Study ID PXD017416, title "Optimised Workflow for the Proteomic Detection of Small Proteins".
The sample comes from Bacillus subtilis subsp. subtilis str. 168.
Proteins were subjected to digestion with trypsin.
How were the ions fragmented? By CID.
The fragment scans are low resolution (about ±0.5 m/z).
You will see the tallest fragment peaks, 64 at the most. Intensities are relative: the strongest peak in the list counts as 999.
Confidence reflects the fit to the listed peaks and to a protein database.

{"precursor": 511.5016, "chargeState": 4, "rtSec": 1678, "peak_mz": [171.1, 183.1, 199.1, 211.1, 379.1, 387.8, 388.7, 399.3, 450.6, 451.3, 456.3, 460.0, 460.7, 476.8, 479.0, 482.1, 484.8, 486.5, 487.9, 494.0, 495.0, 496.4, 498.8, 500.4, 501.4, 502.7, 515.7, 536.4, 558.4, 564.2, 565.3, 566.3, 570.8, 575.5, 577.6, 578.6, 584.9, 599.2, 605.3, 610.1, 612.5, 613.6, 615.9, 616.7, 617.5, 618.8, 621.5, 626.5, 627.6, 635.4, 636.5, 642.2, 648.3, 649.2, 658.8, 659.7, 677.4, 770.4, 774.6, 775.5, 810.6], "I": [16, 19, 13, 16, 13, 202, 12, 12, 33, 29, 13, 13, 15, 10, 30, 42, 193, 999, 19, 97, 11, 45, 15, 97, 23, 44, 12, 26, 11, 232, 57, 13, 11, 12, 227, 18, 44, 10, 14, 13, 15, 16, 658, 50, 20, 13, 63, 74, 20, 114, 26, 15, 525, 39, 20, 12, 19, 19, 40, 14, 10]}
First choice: TPDGEFRDITHPINSSTR [99%]
PTMs: none | Elemental formula: C86H135N27O31 | Error: -2.2 ppm | Explained intensity: 50% | Source protein: Putative septation protein SpoVG (spoVG, P28015) | Residues: 52-69 | Order not shown by the fragments: G4-E5, F6-H11, P12-I13, N14-R18
What each peak is: {"387.8": "y7(2+)", "500.4": "b5", "501.4": "b5 isotope", "564.2": "y5", "565.3": "y5 isotope", "577.6": "y15(3+)", "615.9": "y16(3+)", "626.5": "b11-H2O(2+)", "635.4": "b11(2+)", "648.3": "y17(3+)", "774.6": "y7", "775.5": "y7 isotope"}